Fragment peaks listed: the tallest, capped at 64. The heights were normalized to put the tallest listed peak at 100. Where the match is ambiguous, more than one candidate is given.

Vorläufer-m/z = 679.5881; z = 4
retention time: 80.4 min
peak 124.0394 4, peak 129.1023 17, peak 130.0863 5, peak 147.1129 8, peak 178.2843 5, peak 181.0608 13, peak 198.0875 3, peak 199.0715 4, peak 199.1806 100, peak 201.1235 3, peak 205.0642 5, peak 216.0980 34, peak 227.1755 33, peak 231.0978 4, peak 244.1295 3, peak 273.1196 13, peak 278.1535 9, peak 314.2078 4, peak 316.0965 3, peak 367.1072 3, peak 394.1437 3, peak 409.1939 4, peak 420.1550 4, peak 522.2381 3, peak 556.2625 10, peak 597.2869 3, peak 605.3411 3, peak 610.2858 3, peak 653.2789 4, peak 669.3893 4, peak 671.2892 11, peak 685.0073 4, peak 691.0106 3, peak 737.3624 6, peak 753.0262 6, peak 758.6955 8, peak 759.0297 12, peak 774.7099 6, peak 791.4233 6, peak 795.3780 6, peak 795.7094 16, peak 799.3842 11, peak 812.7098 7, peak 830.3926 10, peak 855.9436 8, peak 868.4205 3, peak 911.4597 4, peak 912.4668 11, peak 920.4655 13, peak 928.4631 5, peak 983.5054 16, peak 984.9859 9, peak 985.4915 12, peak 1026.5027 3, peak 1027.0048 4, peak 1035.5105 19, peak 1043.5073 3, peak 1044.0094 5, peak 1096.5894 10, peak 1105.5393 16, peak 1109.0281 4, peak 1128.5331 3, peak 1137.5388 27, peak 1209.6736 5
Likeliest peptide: LLSQGM(ox)TEEEEDKLLALKDFMMK
Match probability: 99%
Precursor mass error: +0.6 ppm
Backbone bonds with an ion: 20 of 22
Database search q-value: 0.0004
Ions assigned:
y1-H2O+: 129.10
y1-NH3+: 130.09
y1+: 147.11
int. SQ-H2O: 198.09
a2+: 199.18
int. LS: 201.12
int. GM(ox): 205.06
int. SQ: 216.10
b2+: 227.18
int. TE: 231.10
int. DK: 244.13
int. SQG: 273.12
y2+: 278.15
b3+: 314.21
int. DFM: 394.14
y3+: 409.19
int. SQGM(ox): 420.16
int. KDFM: 522.24
y4+: 556.26
y10++: 605.34
y5-H2O+: 653.28
y11++: 669.39
y5+: 671.29
y19+++: 758.70
y19+++ iso1: 759.03
y13++: 791.42
y6+: 799.38
y21+++: 830.39
y14++: 855.94
y15-H2O++: 911.46
y7+: 912.47
y15++: 920.47
y8+: 983.51
y16++: 984.99
y16++ iso1: 985.49
y17-H2O++: 1026.50
y17-NH3++: 1027.00
y17++: 1035.51
y9+: 1096.59
y19-CH4SO++: 1105.54
y18++: 1109.03
y19-H2O++: 1128.53
y19++: 1137.54
y10+: 1209.67

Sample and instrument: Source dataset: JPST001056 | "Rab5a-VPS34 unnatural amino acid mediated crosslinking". The origin of the sample is Homo sapiens. Recorded for this sample: material: SDS-PAGE gel band of crosslinked product (~126 kDa); treatment: crosslinking with Rab5a(Q79L)-GTP carrying BrCO6K at position 84; crosslinking partner: VPS34 complex II. Proteins were cut into peptides with trypsin. The mass spectrometer used for acquisition was Orbitrap Fusion Lumos.